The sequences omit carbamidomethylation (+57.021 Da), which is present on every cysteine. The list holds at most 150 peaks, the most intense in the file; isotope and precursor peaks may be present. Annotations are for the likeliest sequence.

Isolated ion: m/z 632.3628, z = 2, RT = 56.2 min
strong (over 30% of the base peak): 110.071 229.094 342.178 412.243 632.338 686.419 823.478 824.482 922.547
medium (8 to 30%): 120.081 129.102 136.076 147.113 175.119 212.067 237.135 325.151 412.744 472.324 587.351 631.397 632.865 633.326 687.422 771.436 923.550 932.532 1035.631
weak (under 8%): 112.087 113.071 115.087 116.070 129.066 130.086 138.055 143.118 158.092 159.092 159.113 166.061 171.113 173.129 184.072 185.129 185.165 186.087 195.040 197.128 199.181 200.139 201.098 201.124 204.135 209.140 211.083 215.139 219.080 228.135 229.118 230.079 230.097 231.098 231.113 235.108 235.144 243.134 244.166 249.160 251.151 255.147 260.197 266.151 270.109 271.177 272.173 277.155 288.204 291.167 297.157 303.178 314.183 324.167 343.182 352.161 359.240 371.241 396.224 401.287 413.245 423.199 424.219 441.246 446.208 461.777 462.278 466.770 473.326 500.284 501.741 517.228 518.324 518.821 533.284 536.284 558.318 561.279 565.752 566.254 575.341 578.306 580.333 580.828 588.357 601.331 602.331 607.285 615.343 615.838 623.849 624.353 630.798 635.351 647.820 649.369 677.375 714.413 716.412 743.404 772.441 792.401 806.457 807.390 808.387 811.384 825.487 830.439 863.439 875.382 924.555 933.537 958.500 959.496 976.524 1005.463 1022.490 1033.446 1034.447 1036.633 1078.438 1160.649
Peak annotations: y1 +R = 175.119 | y2 +I = 288.204 | y3 +L = 401.287 | y4 +A = 472.324 | y5 +D = 587.351 | y6 +V = 686.419 | y7 +H = 823.478 | y7 2+ = 412.243 | y8 +V = 922.547 | y8 2+ = 461.777 | y9 +L = 1035.631 | y9 2+ = 518.324 | y10 2+ +N = 575.341 | b2 +NN = 229.094 | b3 +L = 342.178 | b4 +V = 441.246 | b5 +H = 578.306 | b6 +V = 677.375 | b7 +D = 792.401 | b8 +A = 863.439 | b9 +L = 976.524 | y1-NH3 = 158.092 | y2-NH3 = 271.177 | y7-NH3 = 806.457 | b2-H2O = 211.083 | b2-NH3 = 212.067 | b3-H2O = 324.167 | b3-NH3 = 325.151 | b4-NH3 = 424.219 | b5-NH3 = 561.279 | a2 = 201.098 | a3 = 314.183 | prec-NH3 2+ = 623.849 | AL internal = 185.129 | NL-CO internal = 200.139 | VH-CO internal = 209.140 | NL internal = 228.135 | VH internal = 237.135 | HVD internal = 352.161 | HVDA internal = 423.199 | imm H = 110.071 | imm R-NH3 = 112.087 | b2 iso1 = 230.097 | b3 iso1 = 343.182 | y7 2+ iso1 = 412.744 | y7 2+ iso2 = 413.245 | y8 2+ iso1 = 462.278 | y4 iso1 = 473.326 | y9 2+ iso1 = 518.821 | y5 iso1 = 588.357 | prec-NH3 2+ iso1 = 624.353 | y6 iso1 = 687.422 | y7 iso1 = 824.482 | y7 iso2 = 825.487 | y8 iso1 = 923.550 | y8 iso2 = 924.555 | y9 iso1 = 1036.633
Interpretation: NNLVHVDALIR
Estimated confidence: 99%
Modified residues: none; Monoisotopic mass: 1262.7095 Da; Bonds covered: 10 of 10; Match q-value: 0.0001; Source protein: Cobaltochelatase subunit CobN (cobN, A0A857DGR8); Protein positions: 194-204; Species: Dehalobacter restrictus; Precursor neutral mass: 1262.711 Da

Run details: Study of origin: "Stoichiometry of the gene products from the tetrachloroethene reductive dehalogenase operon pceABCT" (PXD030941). Sample species: Dehalobacter restrictus. Protein cleavage by trypsin. Data were collected with HCD fragmentation on Orbitrap Exploris 480.